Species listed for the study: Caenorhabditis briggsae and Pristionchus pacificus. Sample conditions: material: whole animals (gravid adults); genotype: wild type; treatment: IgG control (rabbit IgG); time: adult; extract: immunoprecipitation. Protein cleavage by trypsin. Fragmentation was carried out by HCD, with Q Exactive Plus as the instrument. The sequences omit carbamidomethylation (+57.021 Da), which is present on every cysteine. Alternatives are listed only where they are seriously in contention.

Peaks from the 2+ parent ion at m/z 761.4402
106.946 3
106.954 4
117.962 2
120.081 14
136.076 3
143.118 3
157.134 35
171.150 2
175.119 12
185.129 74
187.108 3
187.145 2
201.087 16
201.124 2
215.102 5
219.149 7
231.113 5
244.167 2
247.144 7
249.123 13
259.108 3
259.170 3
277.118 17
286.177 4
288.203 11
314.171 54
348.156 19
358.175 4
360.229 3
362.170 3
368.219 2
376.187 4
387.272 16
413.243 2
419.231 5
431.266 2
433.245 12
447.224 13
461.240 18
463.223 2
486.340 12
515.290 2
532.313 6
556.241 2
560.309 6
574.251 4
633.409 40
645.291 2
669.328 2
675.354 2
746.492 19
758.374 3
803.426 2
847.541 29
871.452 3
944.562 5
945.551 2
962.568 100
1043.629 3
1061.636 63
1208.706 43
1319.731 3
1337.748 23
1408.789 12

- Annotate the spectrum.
  175.119: y1 | 288.203: y2 | 387.272: y3 | 486.340: y4 | 633.409: y5 | 746.492: y6 | 847.541: y7 | 962.568: y8 | 1061.636: y9 | 1208.706: y10 | 1337.748: y11 | 1408.789: y12 | 185.129: b2 | 314.171: b3 | 461.240: b4 | 560.309: b5 | 944.562: y8-H2O | 1043.629: y9-H2O | 1319.731: y11-H2O | 758.374: b7-H2O | 871.452: b8-H2O | 157.134: a2 | 286.177: a3 | 433.245: a4 | 532.313: a5 | 187.108: int. VD-CO | 201.087: int. AE | 215.102: int. VD | 219.149: int. FV-CO | 247.144: int. FV | 249.123: int. EF-CO | 259.108: int. EF-H2O | 277.118: int. EF | 348.156: int. AEF | 358.175: int. EFV-H2O | 360.229: int. IFV | 362.170: int. FVD | 376.187: int. EFV | 447.224: int. AEFV | 120.081: F immonium

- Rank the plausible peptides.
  {"IAEFVDTIFVVLR": "confident"}